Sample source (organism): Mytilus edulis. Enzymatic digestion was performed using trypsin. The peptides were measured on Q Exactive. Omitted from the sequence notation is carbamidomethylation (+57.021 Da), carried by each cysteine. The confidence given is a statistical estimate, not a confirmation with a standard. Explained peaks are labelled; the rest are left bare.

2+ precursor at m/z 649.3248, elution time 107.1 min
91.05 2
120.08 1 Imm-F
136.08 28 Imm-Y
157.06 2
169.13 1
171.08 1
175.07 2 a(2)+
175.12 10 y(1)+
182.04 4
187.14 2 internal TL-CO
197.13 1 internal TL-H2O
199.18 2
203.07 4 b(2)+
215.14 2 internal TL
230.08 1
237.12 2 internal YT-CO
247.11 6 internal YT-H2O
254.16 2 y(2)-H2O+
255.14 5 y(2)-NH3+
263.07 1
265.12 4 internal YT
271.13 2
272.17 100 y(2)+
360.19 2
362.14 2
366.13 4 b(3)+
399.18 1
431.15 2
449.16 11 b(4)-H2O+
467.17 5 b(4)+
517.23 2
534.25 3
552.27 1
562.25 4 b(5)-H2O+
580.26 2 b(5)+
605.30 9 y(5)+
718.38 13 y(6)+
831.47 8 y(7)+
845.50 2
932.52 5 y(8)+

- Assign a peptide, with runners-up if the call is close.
  SDYTLIAFDPR
Reliability: 0.99

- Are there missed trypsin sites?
  No missed sites.